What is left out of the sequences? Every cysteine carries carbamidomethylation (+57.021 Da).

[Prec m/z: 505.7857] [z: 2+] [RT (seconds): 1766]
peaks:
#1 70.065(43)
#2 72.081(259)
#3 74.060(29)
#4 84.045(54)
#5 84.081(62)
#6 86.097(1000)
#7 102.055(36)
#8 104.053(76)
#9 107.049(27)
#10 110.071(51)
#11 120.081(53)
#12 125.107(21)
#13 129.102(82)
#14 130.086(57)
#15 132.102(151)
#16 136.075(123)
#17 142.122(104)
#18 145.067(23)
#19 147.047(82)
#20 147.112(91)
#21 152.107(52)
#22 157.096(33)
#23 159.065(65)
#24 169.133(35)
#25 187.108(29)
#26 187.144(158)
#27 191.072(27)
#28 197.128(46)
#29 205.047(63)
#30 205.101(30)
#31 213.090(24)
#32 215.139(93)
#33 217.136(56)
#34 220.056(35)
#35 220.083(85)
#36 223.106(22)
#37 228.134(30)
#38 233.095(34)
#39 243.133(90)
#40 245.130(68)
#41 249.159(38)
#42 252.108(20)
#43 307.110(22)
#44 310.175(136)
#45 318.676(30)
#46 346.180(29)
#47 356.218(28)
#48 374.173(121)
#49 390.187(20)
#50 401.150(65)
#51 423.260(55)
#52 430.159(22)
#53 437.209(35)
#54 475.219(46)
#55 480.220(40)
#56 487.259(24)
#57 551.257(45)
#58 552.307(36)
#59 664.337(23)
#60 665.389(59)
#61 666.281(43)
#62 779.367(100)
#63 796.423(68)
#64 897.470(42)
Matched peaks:
mz,ion
147.112,y1 +K
310.175,y2 +Y
423.260,y3 +I
552.307,y4 +E
665.389,y5 +L
796.423,y6 +M
897.470,y7 +T
215.139,b2 +LT
346.180,b3 +M
129.102,y1-H2O
130.086,y1-NH3
197.128,b2-H2O
187.144,a2
205.101,int. TM-CO
217.136,int. ML-CO
233.095,int. TM
243.133,int. LE
245.130,int. ML
356.218,int. LEI
374.173,int. MLE
475.219,int. TMLE
487.259,int. MLEI
74.060,immonium T
84.045,immonium E-H2O
84.081,immonium K-NH3
86.097,immonium L/I
102.055,immonium E
104.053,immonium M
136.075,immonium Y
ID: LTMLEIYK, probability 0.99
Molecular formula: C47H79N9O13S
Bond coverage: 7 of 7
Taxon: Plasmodium falciparum
Neutral mass: 1009.557 Da

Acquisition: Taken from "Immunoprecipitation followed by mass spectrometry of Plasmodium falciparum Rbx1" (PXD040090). Source organism: Plasmodium falciparum 3D7. Interaction partners of the Plasmodium falciparum RING-box protein Rbx1 were identified by Myc-Trap immunoprecipitation from parasites episomally expressing myc-tagged PfRbx1. Wild type D10 parasites processed the same way served as the control, with three experiments each. Sample conditions: treatment: Myc-Trap immunoprecipitation; extract: anti-Myc immunoprecipitate eluate. Digest: trypsin. Mass spectrometer: Q Exactive HF. Fragmentation method: HCD.